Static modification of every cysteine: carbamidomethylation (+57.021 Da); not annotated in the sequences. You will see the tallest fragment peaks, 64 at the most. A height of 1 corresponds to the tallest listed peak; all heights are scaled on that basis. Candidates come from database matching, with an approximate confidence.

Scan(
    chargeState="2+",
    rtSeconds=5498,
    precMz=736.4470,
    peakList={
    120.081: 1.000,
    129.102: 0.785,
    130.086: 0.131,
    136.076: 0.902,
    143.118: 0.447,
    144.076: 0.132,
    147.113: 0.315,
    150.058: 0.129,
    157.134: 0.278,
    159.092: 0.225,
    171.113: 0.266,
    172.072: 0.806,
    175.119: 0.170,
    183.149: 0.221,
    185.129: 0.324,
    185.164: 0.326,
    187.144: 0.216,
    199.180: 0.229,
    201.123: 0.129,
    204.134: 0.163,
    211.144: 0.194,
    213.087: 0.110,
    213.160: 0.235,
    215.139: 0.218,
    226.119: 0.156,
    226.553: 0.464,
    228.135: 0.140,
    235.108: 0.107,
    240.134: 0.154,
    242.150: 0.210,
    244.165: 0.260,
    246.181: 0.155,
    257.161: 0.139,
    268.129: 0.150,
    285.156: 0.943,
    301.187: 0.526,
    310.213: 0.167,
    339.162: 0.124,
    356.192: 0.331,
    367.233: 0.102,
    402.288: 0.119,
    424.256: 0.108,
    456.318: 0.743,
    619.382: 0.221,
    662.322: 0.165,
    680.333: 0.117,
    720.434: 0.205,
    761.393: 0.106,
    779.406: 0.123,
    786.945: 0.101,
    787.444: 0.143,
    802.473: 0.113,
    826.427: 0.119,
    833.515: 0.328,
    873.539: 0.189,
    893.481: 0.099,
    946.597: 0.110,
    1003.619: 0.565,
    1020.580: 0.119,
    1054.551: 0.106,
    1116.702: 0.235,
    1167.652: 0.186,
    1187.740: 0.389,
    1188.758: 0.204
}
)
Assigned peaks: 129.102 y_1-H2O | 130.086 y_1-NH3 | 136.076 Y immonium | 143.118 int. GI-CO | 144.076 a_2 | 147.113 y_1 | 157.134 int. IA-CO | 171.113 int. GI | 172.072 b_2 | 183.149 int. PI-CO | 185.129 int. IA | 185.164 int. IV-CO | 187.144 int. IT-CO | 211.144 int. PI | 213.160 int. IV | 215.139 int. IT | 242.150 int. GIA | 246.181 y_2 | 257.161 a_3 | 268.129 b_3-NH3 | 285.156 b_3 | 310.213 int. PIV | 356.192 b_4 | 456.318 y_4 | 619.382 y_5 | 720.434 y_6 | 833.515 y_7 | 946.597 y_8 | 1003.619 y_9 | 1116.702 y_10 | 1187.740 y_11
Sequences that fit: {"NGIALGIITYPIVK": "very strong, 99%"}
Modified residues: none
Formula: C70H118N16O18
Error: -1.1 ppm
Explained intensity: 63%
Bond coverage: 11 of 13
Cleavage: one end was not made by the enzyme

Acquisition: The biological material was derived from Fervidobacterium pennivorans DSM 9078. Sample details: strain: DSM 9078; genome: CP003260. The digesting enzyme was trypsin. Instrument = Orbitrap Exploris 480.